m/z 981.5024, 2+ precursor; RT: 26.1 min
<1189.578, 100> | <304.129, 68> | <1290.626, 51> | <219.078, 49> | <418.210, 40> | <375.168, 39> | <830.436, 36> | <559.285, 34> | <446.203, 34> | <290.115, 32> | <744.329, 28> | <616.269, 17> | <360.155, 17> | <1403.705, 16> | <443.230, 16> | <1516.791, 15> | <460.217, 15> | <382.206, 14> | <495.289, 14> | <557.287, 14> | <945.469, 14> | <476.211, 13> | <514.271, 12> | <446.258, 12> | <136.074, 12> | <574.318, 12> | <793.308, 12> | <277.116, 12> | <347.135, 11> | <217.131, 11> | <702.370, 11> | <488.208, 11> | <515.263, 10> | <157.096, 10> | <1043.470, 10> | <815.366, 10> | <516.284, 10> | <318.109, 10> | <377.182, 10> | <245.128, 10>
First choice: GVM(+15.99)AALLTPFDQQQALDK [99%]
Molecular formula: C86H140N22O28S
Explained intensity: 81%
Backbone bonds with an ion: 12 of 17
Observed mass: 1960.990 Da
Assignments: 157.10 = b2; 217.13 = int. PF-CO; 219.08 = int. M(+15.99)A; 245.13 = int. PF; 290.12 = int. M(+15.99)AA; 304.13 = b3; 360.16 = int. PFD; 375.17 = b4; 382.21 = b5-CH4SO; 418.21 = a5; 446.20 = b5; 446.26 = y4; 488.21 = int. PFDQ; 495.29 = b6-CH4SO; 557.29 = y5-NH3; 559.29 = b6; 574.32 = y5; 616.27 = int. PFDQQ; 702.37 = y6; 744.33 = int. PFDQQQ; 830.44 = y7; 945.47 = y8; 1189.58 = y10; 1290.63 = y11; 1403.71 = y12; 1516.79 = y13

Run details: The protein sample was treated with trypsin for digestion. For these spectra the fragmentation method was HCD.